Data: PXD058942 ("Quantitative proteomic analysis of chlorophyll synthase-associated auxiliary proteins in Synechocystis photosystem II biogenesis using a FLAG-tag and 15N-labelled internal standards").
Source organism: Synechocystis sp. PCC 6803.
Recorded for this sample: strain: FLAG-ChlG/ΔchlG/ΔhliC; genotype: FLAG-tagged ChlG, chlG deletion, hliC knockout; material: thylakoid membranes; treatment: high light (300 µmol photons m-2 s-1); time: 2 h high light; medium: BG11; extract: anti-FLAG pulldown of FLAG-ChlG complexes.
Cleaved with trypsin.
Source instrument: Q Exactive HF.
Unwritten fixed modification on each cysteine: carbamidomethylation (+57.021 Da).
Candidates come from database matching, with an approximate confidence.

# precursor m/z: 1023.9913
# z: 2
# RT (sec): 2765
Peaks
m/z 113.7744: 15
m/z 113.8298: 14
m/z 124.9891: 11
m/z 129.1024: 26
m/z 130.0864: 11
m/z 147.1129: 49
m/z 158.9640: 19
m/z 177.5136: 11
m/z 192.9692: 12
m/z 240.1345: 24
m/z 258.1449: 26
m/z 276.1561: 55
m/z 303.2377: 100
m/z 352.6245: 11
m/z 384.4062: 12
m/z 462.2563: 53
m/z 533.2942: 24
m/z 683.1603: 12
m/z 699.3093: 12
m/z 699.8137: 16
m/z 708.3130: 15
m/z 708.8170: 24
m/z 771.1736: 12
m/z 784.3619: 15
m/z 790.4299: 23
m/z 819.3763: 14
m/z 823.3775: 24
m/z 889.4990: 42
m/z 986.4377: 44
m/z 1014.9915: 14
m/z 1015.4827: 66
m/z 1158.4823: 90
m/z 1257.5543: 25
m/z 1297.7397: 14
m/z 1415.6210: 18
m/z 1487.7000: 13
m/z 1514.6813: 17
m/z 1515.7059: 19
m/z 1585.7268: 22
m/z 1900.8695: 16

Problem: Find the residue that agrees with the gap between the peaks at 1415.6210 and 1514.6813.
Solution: The two peaks differ by 99.0603; this matches valine (V), residue mass 99.0684.

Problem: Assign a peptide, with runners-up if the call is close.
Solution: RTESYWYGDVGTVASVEK, very strong, 99%

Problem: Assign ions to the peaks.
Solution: b9 at 1158.4823, precursor-17^2+ at 1015.4827, y2 at 276.1561, y4 at 462.2563, y1 at 147.1129, b7 at 986.4377, y9 at 889.4990, y2-18 at 258.1449, y1-18 at 129.1024, b10 at 1257.5543, b12^2+ 13C at 708.8170, y5 at 533.2942, b6 at 823.3775, y8 at 790.4299, b14 at 1585.7268, b12 at 1415.6210, b13 at 1514.6813, b17 at 1900.8695, b12-18^2+ 13C at 699.8137, b12^2+ at 708.3130, b14-18^2+ at 784.3619, precursor-18^2+ at 1014.9915, b12-18^2+ at 699.3093, y1-17 at 130.0864